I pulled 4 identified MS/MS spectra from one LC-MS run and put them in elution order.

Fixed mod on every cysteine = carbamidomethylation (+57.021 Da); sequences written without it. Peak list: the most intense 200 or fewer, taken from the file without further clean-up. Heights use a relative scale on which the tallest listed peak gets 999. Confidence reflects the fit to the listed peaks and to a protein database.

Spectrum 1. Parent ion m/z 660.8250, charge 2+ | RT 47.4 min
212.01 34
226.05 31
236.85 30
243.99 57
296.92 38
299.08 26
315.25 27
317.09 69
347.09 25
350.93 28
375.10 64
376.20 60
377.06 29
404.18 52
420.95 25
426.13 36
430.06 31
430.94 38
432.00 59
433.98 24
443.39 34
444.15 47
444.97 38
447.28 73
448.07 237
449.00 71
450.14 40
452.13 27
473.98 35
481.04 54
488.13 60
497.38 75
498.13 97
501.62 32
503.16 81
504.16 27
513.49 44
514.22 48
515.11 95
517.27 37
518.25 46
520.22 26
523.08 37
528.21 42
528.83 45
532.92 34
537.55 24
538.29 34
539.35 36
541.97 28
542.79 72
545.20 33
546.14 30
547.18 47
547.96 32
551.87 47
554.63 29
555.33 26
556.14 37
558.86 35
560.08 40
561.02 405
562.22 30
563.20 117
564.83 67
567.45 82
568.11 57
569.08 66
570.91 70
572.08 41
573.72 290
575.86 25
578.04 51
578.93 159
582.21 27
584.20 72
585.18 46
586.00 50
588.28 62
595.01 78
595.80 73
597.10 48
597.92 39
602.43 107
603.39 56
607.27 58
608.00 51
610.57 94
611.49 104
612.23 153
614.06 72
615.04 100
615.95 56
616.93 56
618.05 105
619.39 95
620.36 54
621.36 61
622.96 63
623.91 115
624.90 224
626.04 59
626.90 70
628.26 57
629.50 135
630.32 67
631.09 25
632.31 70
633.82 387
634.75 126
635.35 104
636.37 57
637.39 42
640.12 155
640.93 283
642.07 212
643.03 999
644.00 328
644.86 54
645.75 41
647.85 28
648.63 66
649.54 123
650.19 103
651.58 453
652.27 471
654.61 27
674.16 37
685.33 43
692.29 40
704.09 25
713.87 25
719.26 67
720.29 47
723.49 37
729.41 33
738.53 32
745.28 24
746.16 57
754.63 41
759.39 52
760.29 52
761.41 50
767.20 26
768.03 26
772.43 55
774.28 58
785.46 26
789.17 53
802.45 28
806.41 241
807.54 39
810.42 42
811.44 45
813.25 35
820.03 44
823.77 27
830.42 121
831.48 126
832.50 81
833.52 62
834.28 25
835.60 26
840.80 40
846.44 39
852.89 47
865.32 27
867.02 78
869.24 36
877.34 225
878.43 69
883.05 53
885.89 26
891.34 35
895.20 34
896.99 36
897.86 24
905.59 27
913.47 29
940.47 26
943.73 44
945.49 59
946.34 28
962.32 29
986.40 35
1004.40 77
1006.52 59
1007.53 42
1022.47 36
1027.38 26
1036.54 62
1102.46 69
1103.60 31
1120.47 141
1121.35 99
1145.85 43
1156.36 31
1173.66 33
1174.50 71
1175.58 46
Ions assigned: b4 = 444.15; b5-NH3 = 498.13; y4 = 503.16; y4 iso1 = 504.16; b5 = 515.11; y10^2 = 561.02; b6 = 602.43; b6 iso1 = 603.39; precursor-H2O^2 = 652.27; y7 = 806.41; y7 iso1 = 807.54; y8 = 877.34; y8 iso1 = 878.43; b9 = 1004.40; y10 = 1120.47; y10 iso1 = 1121.35; b11 = 1174.50; b11 iso1 = 1175.58
Proposed peptide: SINEASTDWGLK
Chance of being right: 99%
Modifications: none; Monoisotopic mass: 1319.6357 Da; Matched intensity: 16%; Backbone bonds with an ion: 7 of 11

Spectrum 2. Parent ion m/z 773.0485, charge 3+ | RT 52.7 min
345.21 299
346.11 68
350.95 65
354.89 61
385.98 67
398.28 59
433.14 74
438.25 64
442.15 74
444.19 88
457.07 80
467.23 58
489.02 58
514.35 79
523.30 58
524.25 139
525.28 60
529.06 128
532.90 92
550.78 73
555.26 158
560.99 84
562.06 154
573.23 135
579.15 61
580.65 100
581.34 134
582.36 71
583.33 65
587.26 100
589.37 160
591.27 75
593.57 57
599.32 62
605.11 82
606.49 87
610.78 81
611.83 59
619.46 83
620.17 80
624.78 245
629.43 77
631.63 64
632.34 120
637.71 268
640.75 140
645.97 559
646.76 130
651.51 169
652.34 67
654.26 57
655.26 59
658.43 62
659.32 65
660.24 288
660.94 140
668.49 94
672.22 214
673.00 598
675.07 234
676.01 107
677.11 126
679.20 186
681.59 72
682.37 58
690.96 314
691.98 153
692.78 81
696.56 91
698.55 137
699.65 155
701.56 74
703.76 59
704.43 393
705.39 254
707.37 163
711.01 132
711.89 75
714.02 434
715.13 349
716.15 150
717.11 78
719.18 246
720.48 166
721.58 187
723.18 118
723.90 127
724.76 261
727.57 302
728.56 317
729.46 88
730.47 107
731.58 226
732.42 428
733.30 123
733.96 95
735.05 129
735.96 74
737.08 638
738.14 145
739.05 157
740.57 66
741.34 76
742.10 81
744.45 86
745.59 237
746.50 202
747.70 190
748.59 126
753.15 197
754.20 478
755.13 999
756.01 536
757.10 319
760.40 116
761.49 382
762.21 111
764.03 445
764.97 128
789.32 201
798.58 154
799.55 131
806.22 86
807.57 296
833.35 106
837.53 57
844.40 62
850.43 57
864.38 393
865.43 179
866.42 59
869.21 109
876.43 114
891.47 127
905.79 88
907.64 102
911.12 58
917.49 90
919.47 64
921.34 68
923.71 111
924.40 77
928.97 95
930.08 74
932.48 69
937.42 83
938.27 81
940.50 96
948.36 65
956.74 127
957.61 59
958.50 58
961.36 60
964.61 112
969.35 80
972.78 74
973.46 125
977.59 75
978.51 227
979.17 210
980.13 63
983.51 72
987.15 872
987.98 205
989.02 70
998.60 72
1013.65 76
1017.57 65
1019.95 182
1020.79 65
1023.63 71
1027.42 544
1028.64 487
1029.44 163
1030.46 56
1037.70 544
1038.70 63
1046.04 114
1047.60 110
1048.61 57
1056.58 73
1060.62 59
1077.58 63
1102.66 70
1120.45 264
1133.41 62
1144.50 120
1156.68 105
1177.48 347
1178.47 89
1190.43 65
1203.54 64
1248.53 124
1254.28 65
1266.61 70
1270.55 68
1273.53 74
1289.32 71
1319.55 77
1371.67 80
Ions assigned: y3 = 345.21; y4 = 444.19; b9^2 = 524.25; y5-H2O = 555.26; y5 = 573.23; b10^2 = 581.34; b5 = 591.27; b11^2 = 645.97; b6 or y6 = 704.43; b12^2 = 727.57; b13^2 or y13^2 = 807.57; y7 = 864.38; y7 iso1 = 865.43; b8 = 919.47; b15^2 = 937.42; b16^2 = 987.15; y8 = 1027.42; b17^2 = 1037.70; y17^2 = 1046.04; b9 = 1047.60; b9 iso1 = 1048.61; y10 = 1270.55
Proposed peptide: ILNHLITNQNEYCMEVTPK
Chance of being right: 99%
Modifications: only the fixed ones; Monoisotopic mass: 2316.1242 Da; Matched intensity: 19%; Backbone bonds with an ion: 11 of 18

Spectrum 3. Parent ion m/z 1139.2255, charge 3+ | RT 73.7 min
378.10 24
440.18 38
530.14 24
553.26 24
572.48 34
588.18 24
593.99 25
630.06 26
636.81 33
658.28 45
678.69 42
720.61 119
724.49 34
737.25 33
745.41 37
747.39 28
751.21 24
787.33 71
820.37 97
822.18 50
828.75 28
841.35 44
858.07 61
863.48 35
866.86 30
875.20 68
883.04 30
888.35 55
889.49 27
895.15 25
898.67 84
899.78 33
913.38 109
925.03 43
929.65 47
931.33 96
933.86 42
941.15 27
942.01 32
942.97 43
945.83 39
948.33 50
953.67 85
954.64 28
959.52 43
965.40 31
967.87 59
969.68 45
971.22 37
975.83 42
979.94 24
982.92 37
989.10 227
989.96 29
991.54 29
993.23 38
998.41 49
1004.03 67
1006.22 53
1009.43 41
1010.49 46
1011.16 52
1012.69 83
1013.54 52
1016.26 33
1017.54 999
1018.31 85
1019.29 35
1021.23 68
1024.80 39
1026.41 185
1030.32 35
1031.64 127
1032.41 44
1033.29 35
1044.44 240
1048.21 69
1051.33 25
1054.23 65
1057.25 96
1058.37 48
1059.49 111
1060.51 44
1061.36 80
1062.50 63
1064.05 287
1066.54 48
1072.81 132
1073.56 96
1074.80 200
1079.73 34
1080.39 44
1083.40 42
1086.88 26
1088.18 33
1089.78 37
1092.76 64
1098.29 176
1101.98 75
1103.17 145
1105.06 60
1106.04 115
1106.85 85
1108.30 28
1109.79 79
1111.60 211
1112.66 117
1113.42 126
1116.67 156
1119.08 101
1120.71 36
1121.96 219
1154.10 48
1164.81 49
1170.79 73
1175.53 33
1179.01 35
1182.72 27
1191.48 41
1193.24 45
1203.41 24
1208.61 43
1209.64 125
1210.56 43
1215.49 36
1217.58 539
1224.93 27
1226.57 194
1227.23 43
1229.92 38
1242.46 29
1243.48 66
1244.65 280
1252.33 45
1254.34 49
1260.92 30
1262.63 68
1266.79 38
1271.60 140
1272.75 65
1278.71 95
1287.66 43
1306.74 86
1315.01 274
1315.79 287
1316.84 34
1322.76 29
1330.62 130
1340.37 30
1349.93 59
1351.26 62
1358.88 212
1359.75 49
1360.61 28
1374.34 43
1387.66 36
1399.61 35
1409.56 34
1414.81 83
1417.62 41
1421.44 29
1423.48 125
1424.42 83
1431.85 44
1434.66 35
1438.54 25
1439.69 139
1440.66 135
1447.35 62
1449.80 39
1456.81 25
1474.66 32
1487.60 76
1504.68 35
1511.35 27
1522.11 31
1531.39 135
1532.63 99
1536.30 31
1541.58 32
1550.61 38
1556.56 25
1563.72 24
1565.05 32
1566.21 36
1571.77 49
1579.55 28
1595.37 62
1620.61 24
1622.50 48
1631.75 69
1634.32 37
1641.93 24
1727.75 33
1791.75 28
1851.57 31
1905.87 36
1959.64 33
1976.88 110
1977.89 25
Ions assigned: y13^2 = 720.61; b7 = 787.33; y15^2 = 820.37; y7 = 863.48; b18^2 = 989.10; b9 = 998.41; y9 = 1059.49; y9 iso1 = 1060.51; y29^3 or b20-H2O^2 = 1064.05; b20^2 = 1072.81; b21^2 = 1121.96; y22^2 = 1209.64; y11 = 1271.60; y11 iso1 = 1272.75; y24^2 = 1315.01; y25^2 = 1358.88; y26^2 = 1423.48; y13 = 1439.69; y13 iso1 = 1440.66; y28^2 = 1531.39; b18 = 1976.88; b18 iso1 = 1977.89
Proposed peptide: ILQSEESPNPSTDLEHAQPAPDPVLDEFLAR
Chance of being right: 90%
Modifications: none; Monoisotopic mass: 3414.6579 Da; Matched intensity: 20%; Backbone bonds with an ion: 11 of 30

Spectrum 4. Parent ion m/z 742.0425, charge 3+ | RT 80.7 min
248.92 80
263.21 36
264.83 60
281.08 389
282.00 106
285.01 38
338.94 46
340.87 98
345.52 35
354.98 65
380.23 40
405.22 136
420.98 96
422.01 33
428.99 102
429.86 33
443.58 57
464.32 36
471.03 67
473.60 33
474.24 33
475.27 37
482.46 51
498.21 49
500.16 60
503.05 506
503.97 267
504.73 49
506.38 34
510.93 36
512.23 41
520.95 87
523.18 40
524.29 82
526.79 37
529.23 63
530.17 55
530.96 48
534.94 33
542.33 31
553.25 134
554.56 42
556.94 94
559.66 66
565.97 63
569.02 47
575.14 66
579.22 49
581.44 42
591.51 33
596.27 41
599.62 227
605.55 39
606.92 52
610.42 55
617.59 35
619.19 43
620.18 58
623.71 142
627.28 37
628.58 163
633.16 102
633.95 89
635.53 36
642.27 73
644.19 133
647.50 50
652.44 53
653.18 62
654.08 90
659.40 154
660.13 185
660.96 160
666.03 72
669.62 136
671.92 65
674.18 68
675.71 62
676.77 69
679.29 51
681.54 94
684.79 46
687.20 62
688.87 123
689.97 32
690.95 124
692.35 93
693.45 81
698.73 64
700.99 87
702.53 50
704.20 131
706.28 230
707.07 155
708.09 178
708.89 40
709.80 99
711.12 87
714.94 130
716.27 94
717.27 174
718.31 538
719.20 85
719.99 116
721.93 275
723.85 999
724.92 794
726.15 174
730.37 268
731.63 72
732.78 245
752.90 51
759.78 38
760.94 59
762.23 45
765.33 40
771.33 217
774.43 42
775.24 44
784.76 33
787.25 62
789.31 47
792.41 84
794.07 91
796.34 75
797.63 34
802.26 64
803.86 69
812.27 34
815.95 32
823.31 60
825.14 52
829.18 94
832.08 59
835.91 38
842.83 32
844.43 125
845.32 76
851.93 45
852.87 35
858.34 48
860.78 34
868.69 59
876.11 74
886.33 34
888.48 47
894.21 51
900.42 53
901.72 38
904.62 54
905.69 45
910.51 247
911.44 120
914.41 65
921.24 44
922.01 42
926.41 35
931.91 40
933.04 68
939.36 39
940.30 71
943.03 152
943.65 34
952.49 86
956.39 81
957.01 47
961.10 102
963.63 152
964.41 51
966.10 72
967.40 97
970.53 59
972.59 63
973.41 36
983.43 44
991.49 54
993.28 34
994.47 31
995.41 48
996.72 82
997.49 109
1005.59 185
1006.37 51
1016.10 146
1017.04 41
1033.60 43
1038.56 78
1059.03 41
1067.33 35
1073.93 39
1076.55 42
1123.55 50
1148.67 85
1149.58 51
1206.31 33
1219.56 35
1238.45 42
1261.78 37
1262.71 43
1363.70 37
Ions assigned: y3 = 405.22; b4 = 475.27; y5 = 633.16; b6-NH3 = 659.40; y12^2 = 718.31; b16^2 = 910.51; b17^2 = 961.10; y8 = 963.63; y17^2 = 1005.59; b9 = 1033.60; y9 = 1076.55; b10 = 1148.67; b10 iso1 = 1149.58; b11 = 1261.78
Proposed peptide: TIFISNLPFDISNEEVTER
Chance of being right: 99%
Modifications: none; Monoisotopic mass: 2223.1059 Da; Matched intensity: 11%; Backbone bonds with an ion: 9 of 18

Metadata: Enzyme: trypsin. Spectra were acquired by CID fragmentation. Fragment masses are of low resolution, good to about 0.5 m/z.